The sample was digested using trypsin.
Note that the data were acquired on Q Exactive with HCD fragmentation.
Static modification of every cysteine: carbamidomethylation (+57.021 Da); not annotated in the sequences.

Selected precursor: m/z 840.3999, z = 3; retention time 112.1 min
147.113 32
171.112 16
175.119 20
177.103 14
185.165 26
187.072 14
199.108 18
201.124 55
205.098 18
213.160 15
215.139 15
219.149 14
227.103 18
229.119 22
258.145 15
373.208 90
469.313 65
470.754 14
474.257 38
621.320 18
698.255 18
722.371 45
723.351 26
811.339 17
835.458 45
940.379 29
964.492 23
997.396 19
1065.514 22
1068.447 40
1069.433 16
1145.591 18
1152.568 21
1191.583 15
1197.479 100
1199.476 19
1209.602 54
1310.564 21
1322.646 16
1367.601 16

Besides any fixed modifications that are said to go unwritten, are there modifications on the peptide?
No, none.

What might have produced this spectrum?
DLCDGHLEGAEIGSTEITFTPEK
Confidence: highly likely
Could also be: -

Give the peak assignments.
m/z 147.113: y1
m/z 171.112: int IG
m/z 187.072: int EG
m/z 199.108: int TP
m/z 201.124: a2
m/z 215.139: int IT
m/z 227.103: int PE
m/z 229.119: b2
m/z 258.145: y2-18
m/z 373.208: y3
m/z 474.257: y4
m/z 621.320: y5
m/z 698.255: b6
m/z 722.371: y6
m/z 811.339: b7
m/z 835.458: y7
m/z 940.379: b8
m/z 964.492: y8
m/z 997.396: b9
m/z 1068.447: b10
m/z 1152.568: y10
m/z 1191.583: y11-18
m/z 1197.479: b11
m/z 1209.602: y11
m/z 1310.564: b12
m/z 1367.601: b13

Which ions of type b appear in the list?
b2, b6, b7, b8, b9, b10, b11, b12 and b13.

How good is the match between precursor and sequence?
The error is +9.7 ppm, given a calculated m/z of 840.3917.

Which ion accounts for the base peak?
The ion at m/z 1197.479 is b11, corresponding to the first 11 residues (DLCDGHLEGAE), charge 1+.

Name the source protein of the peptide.
RNA 3'-terminal phosphate cyclase (Rtca, A0A8I6AF49), residues 61 to 83.